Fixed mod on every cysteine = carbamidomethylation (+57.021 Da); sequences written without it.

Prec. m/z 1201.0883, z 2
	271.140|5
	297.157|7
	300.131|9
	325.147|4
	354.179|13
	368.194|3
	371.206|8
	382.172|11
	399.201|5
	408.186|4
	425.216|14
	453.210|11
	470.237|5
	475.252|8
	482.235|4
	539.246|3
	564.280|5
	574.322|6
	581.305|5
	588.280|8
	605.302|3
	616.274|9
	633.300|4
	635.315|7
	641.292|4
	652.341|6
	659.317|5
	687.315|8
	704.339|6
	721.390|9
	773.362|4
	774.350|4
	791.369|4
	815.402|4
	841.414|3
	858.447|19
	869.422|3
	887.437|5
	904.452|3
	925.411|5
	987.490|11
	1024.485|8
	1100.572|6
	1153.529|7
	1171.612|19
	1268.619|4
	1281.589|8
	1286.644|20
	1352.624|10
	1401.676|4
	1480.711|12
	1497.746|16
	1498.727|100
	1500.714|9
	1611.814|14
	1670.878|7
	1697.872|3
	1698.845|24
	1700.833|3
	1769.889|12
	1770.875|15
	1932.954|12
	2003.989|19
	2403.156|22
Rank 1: GANGVAYASLPDNAIEHFVEQAK [0.98]
PTMs: none
Monoisotopic mass: 2400.1710 Da
Explained intensity: 35%
Bonds covered: 14 of 22
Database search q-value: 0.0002
Residues whose order the peaks leave open: G1-G4, P11-N13, E20-K23
Fragment matches:
  271.14 internal NGV
  300.13 b4
  371.21 a5
  382.17 b5-NH3
  399.20 b5
  453.21 b6-NH3
  470.24 b6
  475.25 y4
  574.32 y5
  605.30 a7
  616.27 b7-NH3
  633.30 b7
  687.32 b8-NH3
  704.34 b8
  721.39 y6
  773.36 b9-H2O
  774.35 b9-NH3
  791.37 b9
  841.41 y7-NH3
  858.45 y7
  887.44 b10-NH3
  904.45 b10
  987.49 y8
  1100.57 y9
  1171.61 y10
  1268.62 y11-NH3
  1480.71 y13-NH3
  1497.75 y13

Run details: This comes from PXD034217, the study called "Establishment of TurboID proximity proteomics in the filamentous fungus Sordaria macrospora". The sample was prepared from Sordaria macrospora. Recorded for this sample: material: mycelium; medium: Sordaria Westergaard's medium with 50 nM biotin and 40 mg/L arginine; time: 4 days growth; treatment: biotin boost 10 µM, 30 min; extract: biotin affinity purification (Strep-Tactin). Peptides were generated by digestion with trypsin. The spectra were recorded on Q Exactive HF. The software merged each recognised isotope cluster into one peak at charge 1.